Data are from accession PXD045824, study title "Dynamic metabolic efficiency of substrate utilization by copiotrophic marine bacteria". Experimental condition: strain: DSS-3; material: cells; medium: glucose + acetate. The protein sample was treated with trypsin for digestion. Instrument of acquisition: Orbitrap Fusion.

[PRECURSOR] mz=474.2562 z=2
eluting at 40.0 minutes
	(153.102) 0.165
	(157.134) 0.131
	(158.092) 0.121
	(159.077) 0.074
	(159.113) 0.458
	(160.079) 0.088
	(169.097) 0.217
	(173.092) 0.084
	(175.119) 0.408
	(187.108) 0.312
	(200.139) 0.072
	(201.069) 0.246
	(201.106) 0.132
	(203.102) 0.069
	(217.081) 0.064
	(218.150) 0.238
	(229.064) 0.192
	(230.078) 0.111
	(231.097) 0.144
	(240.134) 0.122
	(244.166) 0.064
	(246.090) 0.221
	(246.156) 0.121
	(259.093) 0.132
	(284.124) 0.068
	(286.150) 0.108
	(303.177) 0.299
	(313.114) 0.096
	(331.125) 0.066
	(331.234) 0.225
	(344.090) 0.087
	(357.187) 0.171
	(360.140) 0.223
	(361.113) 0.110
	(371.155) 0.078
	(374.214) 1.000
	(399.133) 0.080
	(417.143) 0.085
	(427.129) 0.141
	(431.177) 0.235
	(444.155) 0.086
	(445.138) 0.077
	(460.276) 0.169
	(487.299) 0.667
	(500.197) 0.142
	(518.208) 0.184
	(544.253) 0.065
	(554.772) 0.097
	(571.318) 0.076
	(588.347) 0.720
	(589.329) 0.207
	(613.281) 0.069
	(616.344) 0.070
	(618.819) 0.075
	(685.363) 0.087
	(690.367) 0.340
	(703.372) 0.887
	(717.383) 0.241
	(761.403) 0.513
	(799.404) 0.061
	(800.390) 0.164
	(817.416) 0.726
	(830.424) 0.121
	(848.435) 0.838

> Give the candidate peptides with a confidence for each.
1. VSATEEIAK 0.99

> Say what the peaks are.
159.11 a2, 169.10 b2-H2O, 187.11 b2, 200.14 y2-H2O, 218.15 y2, 240.13 b3-H2O, 331.23 y3, 360.14 TEE internal, 431.18 ATEE internal, 460.28 y4, 690.37 y6, 761.40 y7, 830.42 y8-H2O, 848.44 y8

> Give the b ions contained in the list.
b2.

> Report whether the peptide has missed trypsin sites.
Zero.

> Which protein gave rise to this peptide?
Uncharacterized protein (SPOA0123, Q5LLA3, Ruegeria pomeroyi), residues 779 to 787.

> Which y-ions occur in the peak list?
y2, y3, y4, y6, y7 and y8.